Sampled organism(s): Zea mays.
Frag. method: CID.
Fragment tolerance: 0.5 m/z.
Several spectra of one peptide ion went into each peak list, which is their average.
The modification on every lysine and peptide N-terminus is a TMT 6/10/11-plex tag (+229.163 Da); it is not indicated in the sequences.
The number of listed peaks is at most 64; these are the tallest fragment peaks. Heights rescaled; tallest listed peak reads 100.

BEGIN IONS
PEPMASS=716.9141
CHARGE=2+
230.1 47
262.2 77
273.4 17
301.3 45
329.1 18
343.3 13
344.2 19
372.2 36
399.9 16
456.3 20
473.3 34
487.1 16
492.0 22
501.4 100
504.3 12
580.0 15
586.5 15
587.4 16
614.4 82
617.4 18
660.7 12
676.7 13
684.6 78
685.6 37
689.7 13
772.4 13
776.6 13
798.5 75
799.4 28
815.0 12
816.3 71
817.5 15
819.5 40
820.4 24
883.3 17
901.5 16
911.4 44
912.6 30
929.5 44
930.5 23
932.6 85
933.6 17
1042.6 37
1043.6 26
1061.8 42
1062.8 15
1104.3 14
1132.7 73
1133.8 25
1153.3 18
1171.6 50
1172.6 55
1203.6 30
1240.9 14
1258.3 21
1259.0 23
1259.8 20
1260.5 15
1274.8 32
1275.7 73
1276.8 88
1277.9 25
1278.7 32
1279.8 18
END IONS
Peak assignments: 262.2 is y2, 273.4 is a1, 301.3 is b1, 344.2 is a2, 372.2 is b2, 473.3 is a3, 501.4 is b3, 504.3 is y4, 586.5 is a4, 614.4 is b4, 617.4 is y5, 798.5 is b6-H2O, 799.4 is b6-H2O 13C, 816.3 is b6, 817.5 is b6 13C, 819.5 is y7, 820.4 is y7 13C, 929.5 is b7, 930.5 is b7 13C, 932.6 is y8, 933.6 is y8 13C, 1042.6 is b8, 1043.6 is b8 13C, 1061.8 is y9, 1062.8 is y9 13C, 1132.7 is y10, 1133.8 is y10 13C, 1171.6 is b9
Peptide candidates:
  AAELTTLLESR | 99%
Modified residues: only the fixed ones
Calculated monoisotopic mass: 1431.8136 Da
Explained intensity: 54%
Bonds covered: 8 of 10
Source protein: ATP synthase subunit alpha, mitochondrial (ATPA, P05494)
Species: Zea mays
Residues whose order the peaks leave open: S10-R11